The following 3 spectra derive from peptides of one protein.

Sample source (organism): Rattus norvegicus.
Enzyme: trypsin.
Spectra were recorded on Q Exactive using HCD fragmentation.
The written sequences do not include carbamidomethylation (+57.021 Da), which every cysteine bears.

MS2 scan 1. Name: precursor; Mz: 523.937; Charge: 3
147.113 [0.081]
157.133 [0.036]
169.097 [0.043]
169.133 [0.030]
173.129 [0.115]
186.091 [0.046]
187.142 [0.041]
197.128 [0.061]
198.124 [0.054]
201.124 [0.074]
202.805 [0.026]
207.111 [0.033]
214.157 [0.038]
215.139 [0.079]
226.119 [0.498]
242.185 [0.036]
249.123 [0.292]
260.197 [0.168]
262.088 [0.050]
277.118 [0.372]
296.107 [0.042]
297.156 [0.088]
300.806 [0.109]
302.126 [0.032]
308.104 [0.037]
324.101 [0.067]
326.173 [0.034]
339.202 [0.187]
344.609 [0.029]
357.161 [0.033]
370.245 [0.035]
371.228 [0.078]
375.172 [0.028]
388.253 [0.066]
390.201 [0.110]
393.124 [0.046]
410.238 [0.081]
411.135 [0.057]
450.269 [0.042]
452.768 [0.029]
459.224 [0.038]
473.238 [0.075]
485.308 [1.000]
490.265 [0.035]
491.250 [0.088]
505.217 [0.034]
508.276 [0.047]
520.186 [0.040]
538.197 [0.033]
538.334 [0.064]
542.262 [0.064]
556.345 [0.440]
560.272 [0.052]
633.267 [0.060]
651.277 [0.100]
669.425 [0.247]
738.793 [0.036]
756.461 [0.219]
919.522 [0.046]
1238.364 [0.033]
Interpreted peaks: 485.308 y_4; 226.119 int. PQ; 556.345 y_5; 277.118 b_2; 249.123 a_2; 669.425 y_6; 756.461 y_7; 339.202 int. PQI; 260.197 y_2; 173.129 int. SL-CO; 390.201 b_3; 651.277 b_5; 491.250 b_4; 297.156 int. APQ; 410.238 int. LAPQ; 147.113 y_1; 215.139 int. LT; 371.228 y_3-NH3; 473.238 b_4-H2O; 201.124 int. SL; 324.101 int. CY; 388.253 y_3; 197.128 int. LT-H2O; 633.267 b_5-H2O; 411.135 int. CYS; 198.124 int. PQ-CO; 393.124 int. CYS-H2O; 919.522 y_8; 169.097 int. AP; 296.107 int. CY-CO; 187.142 int. LT-CO; 242.185 y_2-H2O; 370.245 y_3-H2O
Leading candidate: FELTCYSLAPQIK [99%]

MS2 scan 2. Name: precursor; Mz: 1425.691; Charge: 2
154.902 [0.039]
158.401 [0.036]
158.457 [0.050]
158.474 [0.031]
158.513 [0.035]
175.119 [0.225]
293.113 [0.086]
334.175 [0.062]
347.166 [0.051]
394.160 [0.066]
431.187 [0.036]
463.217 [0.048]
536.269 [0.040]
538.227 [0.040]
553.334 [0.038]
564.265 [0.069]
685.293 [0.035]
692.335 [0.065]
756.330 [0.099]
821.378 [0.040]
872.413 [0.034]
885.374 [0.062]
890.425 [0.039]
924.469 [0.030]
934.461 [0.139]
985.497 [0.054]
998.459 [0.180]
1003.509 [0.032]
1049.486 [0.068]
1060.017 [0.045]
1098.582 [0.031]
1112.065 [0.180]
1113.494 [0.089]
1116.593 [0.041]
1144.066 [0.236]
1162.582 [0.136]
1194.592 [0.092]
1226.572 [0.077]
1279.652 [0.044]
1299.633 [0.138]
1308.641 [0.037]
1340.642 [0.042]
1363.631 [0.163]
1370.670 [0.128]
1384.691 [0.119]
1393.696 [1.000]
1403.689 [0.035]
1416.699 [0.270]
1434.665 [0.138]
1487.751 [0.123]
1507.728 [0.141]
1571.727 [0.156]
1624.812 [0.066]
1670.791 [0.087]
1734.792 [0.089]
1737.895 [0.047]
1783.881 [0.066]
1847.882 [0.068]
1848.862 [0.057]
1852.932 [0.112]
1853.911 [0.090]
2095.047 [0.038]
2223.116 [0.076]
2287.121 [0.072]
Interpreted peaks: 1393.696 parent-CH4SO^2+; 1144.066 y_20^2+; 175.119 y_1; 998.459 y_8; 1112.065 y_20-CH4SO^2+; 1363.631 y_11; 1571.727 y_13; 1507.728 y_13-CH4SO; 934.461 y_8-CH4SO; 1299.633 y_11-CH4SO; 1434.665 y_12; 1162.582 y_21-CH4SO^2+; 1370.670 y_12-CH4SO; 1487.751 b_14; 1852.932 b_17; 756.330 y_6; 1194.592 y_21^2+; 1113.494 y_9; 1734.792 y_14; 1670.791 y_14-CH4SO; 293.113 int. YE; 1226.572 y_10; 2223.116 y_20-CH4SO; 2287.121 y_20; 564.265 b_5; 1847.882 y_15; 1049.486 y_9-CH4SO; 1783.881 y_15-CH4SO; 1624.812 b_15; 394.160 int. YET; 692.335 y_6-CH4SO; 885.374 y_7; 334.175 b_3; 985.497 b_10-H2O; 463.217 b_4; 1737.895 b_16; 1060.017 y_18^2+; 1279.652 b_12; 1340.642 y_23^2+; 1116.593 b_11; 536.269 a_5; 821.378 y_7-CH4SO; 538.227 y_4; 890.425 b_9; 553.334 int. PAGTIL; 2095.047 b_19; 1308.641 y_23-CH4SO^2+; 685.293 y_5; 872.413 b_9-H2O; 1003.509 b_10; 1098.582 b_11-H2O
Leading candidate: GIYETPAGTILYHAHLDIEAFTM[Oxidation]DR [99%]

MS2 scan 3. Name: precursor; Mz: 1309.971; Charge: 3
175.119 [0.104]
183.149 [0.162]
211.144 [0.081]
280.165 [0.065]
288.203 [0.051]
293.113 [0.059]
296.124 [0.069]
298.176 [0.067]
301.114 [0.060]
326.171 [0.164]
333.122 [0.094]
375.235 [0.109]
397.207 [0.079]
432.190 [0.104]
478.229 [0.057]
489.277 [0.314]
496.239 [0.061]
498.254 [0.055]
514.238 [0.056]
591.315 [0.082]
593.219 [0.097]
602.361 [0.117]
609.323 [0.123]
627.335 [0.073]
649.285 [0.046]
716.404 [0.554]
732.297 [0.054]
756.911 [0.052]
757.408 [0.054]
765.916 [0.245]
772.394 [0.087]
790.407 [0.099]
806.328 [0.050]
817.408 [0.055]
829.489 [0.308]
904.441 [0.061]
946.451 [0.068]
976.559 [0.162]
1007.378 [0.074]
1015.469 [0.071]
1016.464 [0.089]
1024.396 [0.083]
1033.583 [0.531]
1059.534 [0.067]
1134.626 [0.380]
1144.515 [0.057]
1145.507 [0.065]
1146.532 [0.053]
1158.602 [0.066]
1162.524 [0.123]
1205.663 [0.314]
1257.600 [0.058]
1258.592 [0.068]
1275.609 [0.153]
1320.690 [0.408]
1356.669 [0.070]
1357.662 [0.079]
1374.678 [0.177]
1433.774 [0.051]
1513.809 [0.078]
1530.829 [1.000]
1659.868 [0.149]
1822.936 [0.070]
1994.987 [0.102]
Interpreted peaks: 1530.829 y_14; 716.404 y_6; 1033.583 y_9; 1320.690 y_12; 1134.626 y_10; 489.277 y_4; 1205.663 y_11; 829.489 y_7; 765.916 y_14^2+; 1374.678 b_12; 326.171 int. PID; 976.559 y_8; 183.149 int. PL-CO; 1275.609 b_11; 1659.868 y_15; 1162.524 b_10; 609.323 b_6-H2O; 602.361 y_5; 375.235 y_3; 432.190 int. VSMN; 175.119 y_1; 1994.987 y_18; 333.122 int. SMN; 1016.464 b_9-NH3; 772.394 b_7-H2O; 211.144 int. PL; 1357.662 b_12-NH3; 397.207 int. PIDA; 1513.809 y_14-NH3; 627.335 b_6; 1015.469 b_9-H2O; 1822.936 y_16; 1356.669 b_12-H2O; 296.124 b_3-H2O; 1258.592 b_11-NH3; 298.176 int. SPL; 280.165 int. SPL-H2O; 1145.507 b_10-NH3; 496.239 b_5-H2O; 904.441 b_8; 301.114 int. QGD; 293.113 int. YE; 1257.600 b_11-H2O; 1144.515 b_10-H2O; 478.229 int. SLYN; 498.254 int. PIDAT; 757.408 y_14-NH3^2+; 756.911 y_14-H2O^2+; 1433.774 y_13; 288.203 y_2
Leading candidate: ESPLSLYNEELVSMNVQGDYEPIDATGFININSLR [99%]

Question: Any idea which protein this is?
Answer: Argininosuccinate synthase (Ass1, P09034).

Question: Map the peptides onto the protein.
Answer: FELTCYSLAPQIK (128-140), GIYETPAGTILYHAHLDIEAFTMDR (280-304), ESPLSLYNEELVSMNVQGDYEPIDATGFININSLR (364-398).

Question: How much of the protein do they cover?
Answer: The sequence coverage is 73 of 412 residues, equal to 18%.